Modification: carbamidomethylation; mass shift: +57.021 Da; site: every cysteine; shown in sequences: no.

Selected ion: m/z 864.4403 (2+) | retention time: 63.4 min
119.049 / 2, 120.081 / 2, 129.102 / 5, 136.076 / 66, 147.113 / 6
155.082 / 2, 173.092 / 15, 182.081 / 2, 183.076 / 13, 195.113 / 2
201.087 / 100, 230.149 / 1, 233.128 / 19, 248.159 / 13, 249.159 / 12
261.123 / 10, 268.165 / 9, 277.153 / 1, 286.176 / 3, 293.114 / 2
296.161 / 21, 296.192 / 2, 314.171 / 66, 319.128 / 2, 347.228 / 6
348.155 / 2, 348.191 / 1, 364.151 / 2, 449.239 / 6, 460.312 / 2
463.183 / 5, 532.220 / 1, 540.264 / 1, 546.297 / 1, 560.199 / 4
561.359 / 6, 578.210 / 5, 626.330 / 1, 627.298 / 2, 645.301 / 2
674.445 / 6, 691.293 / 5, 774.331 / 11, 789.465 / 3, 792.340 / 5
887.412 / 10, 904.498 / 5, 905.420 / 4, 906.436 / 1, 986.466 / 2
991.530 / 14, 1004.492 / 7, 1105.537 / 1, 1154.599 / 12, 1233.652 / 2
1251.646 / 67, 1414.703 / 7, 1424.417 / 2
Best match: EALYPYSDDLTIVTK
Confidence: very strong
Runners-up: n/a
Molecular formula: C79H122N16O27; Calculated monoisotopic mass: 1726.8665 Da; Precursor mass error: -0.3 ppm; Share of listed intensity explained: 85%; Protein match: Pyridoxine 4-dehydrogenase (pdxI, P25906); Protein positions: 70-84; Species: Escherichia coli; Measured neutral mass: 1726.866 Da
What each peak is:
mz,ion
147.11,y1
248.16,y2
347.23,y3
460.31,y4
561.36,y5
674.45,y6
789.47,y7
904.50,y8
991.53,y9
1154.60,y10
1251.65,y11
626.33,y11^2
1414.70,y12
201.09,b2
314.17,b3
129.10,y1-H2O
230.15,y2-H2O
183.08,b2-H2O
296.16,b3-H2O
173.09,a2
286.18,a3
233.13,internal YP-CO
249.16,internal LY-CO
261.12,internal YP
277.15,internal LY
348.16,internal PYS
348.19,internal ALY
463.18,internal PYSD
578.21,internal PYSDD
691.29,internal PYSDDL
136.08,Y immonium

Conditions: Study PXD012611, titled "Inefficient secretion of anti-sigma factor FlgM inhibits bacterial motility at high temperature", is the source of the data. Taxon: Escherichia coli. Sample details: run type: fraction series; material: cells; pool: peptides of all growth temperatures (37°C and 42°C); extract: high pH reversed-phase peptide fraction. Protease used: trypsin. Instrument of acquisition: Q Exactive.